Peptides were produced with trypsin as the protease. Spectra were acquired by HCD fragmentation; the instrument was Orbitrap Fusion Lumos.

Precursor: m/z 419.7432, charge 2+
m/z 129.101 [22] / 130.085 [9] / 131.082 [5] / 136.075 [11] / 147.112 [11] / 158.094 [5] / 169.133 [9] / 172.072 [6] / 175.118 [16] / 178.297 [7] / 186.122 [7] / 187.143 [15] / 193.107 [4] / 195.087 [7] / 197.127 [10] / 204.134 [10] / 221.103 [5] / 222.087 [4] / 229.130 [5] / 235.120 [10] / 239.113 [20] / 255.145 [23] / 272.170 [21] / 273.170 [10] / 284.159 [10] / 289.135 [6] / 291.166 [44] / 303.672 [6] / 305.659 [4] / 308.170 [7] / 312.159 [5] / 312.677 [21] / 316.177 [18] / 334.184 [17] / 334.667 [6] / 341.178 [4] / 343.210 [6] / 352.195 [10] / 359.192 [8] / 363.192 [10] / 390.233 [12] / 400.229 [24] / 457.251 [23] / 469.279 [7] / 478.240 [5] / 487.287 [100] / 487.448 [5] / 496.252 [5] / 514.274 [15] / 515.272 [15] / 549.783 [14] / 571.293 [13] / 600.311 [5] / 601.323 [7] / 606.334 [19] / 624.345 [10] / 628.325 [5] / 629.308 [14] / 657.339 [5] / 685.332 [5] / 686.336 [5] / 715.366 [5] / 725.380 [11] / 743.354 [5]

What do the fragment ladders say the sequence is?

The neutral mass of the precursor (m/z 419.7432, 2+) is 837.472 Da.

Here is the y series, read from the C-terminus and starting from water plus a proton (19.018):
y1 147.112: +128.094 = K
y2 204.134: +57.022 = G
y3 291.166: +87.032 = S
y4 390.233: +99.067 = V
y5 487.287: +97.054 = P
y6 624.345: +137.058 = H
Step from the final y ion to the whole peptide (MH+): 214.13 = a gap that could be L/I + T

Result: <gap 214.13>HPVSGK, incomplete where a mass is shown.

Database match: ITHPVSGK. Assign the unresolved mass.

IT accounts for the 214.13 gap (calc. 214.132).
The peptide's calculated mass is 837.471 Da.

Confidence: 99%
Peak annotations:
- y1-18, 129.10
- y1-17, 130.09
- y1, 147.11
- y2-18, 186.12
- a2, 187.14
- b2-18, 197.13
- y2, 204.13
- int. TH-18, 221.10
- int. HP, 235.12
- int. TH, 239.11
- int. PVS, 284.16
- y3, 291.17
- y6-18^2+, 303.67
- y6^2+, 312.68
- b3-18, 334.18
- int. PVSG, 341.18
- b3, 352.20
- y4, 390.23
- y5-18, 469.28
- y5, 487.29
- y6-18, 606.33
- y6, 624.35